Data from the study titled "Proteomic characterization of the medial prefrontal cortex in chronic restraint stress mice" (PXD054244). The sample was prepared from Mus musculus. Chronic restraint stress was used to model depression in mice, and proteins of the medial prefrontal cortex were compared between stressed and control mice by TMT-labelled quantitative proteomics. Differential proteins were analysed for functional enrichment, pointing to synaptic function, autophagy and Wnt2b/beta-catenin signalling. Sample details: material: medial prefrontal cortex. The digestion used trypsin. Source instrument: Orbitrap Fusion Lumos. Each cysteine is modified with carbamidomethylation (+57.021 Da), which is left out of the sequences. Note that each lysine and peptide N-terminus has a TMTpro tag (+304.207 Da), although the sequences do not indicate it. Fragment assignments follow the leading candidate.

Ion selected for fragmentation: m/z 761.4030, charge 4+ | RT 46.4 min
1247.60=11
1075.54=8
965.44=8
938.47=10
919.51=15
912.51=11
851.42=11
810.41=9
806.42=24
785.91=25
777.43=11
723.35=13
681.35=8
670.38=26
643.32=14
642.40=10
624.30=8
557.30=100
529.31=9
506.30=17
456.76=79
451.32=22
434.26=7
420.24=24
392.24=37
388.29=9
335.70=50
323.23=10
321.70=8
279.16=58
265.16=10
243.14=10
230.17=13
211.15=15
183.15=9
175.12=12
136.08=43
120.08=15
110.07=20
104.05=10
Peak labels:
Imm-M 104.05
Imm-H 110.07
PL-CO internal 183.15
PL internal 211.15
IE internal 243.14
b2^2+ 279.16
b3^2+ 335.70
b4^2+ 392.24
b1 420.24
y1 451.32
b5^2+ 456.76
b6^2+ 506.30
a2 529.31
b2 557.30
y8^2+ 624.30
a3 642.40
b3 670.38
y11^2+ 785.91
y4 810.41
y12^2+ 851.42
b5 912.51
y5 938.47
y6 1075.54
y8 1247.60
Top candidate: DHIIEVVGSSMPLIGDHQDEDK
How sure: very high
Other candidates: none in contention
Molecular formula: C119[13C]14H214N30[15N]4O44S | Precursor mass error: +6.7 ppm | Explained intensity: 73% | Bond coverage: 13 of 21 | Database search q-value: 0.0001 | Protein: Synapsin-1 (Syn1, O88935) | Residues: 382-403 | Taxon: Mus musculus | Neutral mass: 3041.583 Da | Order not fixed by the main ion series: V7-S10, P12-I14, G15-D16, D19-D21